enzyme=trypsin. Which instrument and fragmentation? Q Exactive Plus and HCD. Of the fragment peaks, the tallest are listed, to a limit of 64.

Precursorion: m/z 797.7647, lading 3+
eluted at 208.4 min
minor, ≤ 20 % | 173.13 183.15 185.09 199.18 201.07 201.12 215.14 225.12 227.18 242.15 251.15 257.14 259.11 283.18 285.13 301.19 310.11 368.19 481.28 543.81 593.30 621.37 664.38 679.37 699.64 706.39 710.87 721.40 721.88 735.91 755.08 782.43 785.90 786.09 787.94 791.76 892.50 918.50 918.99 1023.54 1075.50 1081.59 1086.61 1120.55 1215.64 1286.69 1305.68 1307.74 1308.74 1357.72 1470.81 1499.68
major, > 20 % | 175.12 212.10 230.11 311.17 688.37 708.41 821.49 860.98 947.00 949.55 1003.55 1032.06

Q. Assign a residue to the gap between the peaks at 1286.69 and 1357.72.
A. That is a gap of 71.03, so it matches alanine (A) (residue mass 71.04).

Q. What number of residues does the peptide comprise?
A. Number of residues: 23.

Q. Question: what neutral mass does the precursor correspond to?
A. 2390.272 Da, from (m/z − 1.00728) × 3.

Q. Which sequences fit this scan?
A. {"GATVGLGDHLIAAEHQLSGYLLR": 0.99}

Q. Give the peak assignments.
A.
173.13 → int(TV-CO)
175.12 → y1
199.18 → int(LI-CO)
201.12 → int(TV)
212.10 → b3-H2O
227.18 → int(LI)
230.11 → b3
242.15 → int(QL)
251.15 → int(HL)
310.11 → int(GDH)
311.17 → b4-H2O
368.19 → b5-H2O
481.28 → b6-H2O
543.81 → y9(2+)
621.37 → y5
679.37 → y12(2+)
708.41 → y6
721.40 → y20(3+)
721.88 → b15(2+)
735.91 → y13(2+)
755.08 → y21(3+)
785.90 → b16(2+)
791.76 → parent-H2O(3+)
821.49 → y7
860.98 → y15(2+)
918.50 → y16(2+)
947.00 → y17(2+)
949.55 → y8
1003.55 → y18(2+)
1023.54 → y19-NH3(2+)
1032.06 → y19(2+)
1081.59 → y20(2+)
1086.61 → y9
1215.64 → y10
1286.69 → y11
1305.68 → b14
1357.72 → y12
1470.81 → y13